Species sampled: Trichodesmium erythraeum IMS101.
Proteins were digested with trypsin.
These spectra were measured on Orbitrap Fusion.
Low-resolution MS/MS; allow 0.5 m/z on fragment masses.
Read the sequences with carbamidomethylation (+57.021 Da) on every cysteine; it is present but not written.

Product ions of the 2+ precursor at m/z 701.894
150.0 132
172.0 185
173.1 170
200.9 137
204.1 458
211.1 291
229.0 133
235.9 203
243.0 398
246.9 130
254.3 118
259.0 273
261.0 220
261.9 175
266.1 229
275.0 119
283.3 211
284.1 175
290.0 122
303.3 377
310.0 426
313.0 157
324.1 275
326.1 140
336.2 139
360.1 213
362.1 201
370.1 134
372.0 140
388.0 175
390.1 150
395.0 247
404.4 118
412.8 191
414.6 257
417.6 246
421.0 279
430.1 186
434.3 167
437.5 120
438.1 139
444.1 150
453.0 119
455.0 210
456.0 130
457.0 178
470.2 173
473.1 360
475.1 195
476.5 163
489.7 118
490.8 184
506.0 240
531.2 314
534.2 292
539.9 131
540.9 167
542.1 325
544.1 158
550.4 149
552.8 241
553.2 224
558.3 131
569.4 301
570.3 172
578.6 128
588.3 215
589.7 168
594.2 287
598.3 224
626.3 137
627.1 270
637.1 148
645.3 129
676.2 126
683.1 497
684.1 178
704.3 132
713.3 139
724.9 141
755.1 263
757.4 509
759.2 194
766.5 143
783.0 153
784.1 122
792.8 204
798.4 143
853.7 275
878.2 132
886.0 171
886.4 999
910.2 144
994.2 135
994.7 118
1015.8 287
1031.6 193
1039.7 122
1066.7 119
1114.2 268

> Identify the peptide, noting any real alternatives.
* [-17.0265]-QYLEELLTLLGK | 0.95

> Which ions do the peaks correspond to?
* 204.1 = y2
* 275.0 = b2
* 360.1 = a3
* 370.1 = b3-H2O
* 388.0 = b3
* 430.1 = y4
* 531.2 = y5
* 757.4 = y7
* 759.2 = b6
* 886.4 = y8

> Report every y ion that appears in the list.
y2, y4, y5, y7 and y8.

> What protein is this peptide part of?
DUF4351 domain-containing protein (Tery_3289, Q10ZC5), residues 12 to 23.

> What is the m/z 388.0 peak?
That peak, m/z 388.0, is b3: the first 3 residues (QYL), charge 1+.